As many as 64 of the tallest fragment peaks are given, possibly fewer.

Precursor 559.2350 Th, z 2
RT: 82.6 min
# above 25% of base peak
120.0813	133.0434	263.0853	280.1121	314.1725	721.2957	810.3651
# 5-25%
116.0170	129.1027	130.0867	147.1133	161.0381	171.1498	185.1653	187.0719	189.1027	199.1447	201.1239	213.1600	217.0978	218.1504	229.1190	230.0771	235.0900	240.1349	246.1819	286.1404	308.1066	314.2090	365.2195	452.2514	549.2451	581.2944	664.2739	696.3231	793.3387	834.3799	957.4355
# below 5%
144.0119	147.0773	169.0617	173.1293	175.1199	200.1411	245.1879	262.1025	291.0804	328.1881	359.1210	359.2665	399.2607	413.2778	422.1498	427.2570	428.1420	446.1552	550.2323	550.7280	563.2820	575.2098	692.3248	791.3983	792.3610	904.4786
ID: C[Carbamidomethyl]FNDESFAK
Confidence: secure, 99%
Calculated mass: 1116.4546 Da
Precursor error: +0.7 ppm
Explained intensity: 55%
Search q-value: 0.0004
Protein's organism: Marchantia polymorpha
Assignments:
147.1133,y1+
218.1504,y2+
365.2195,y3+
452.2514,y4+
581.2944,y5+
696.3231,y6+
810.3651,y7+
957.4355,y8+
308.1066,b2+
422.1498,b3+
129.1027,y1-H2O+
130.0867,y1-NH3+
200.1411,y2-H2O+
201.1239,y2-NH3+
563.2820,y5-H2O+
792.3610,y7-H2O+
793.3387,y7-NH3+
133.0434,a1+
280.1121,a2+
550.2323,p-H2O++
550.7280,p-NH3++
230.0771,int. ND
359.1210,int. NDE
446.1552,int. NDES
120.0813,imm. F

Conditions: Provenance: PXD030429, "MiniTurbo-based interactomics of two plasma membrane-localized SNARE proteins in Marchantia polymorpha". The sample material stems from Marchantia polymorpha. Digested with trypsin. Note that the data were acquired on Q Exactive with HCD fragmentation.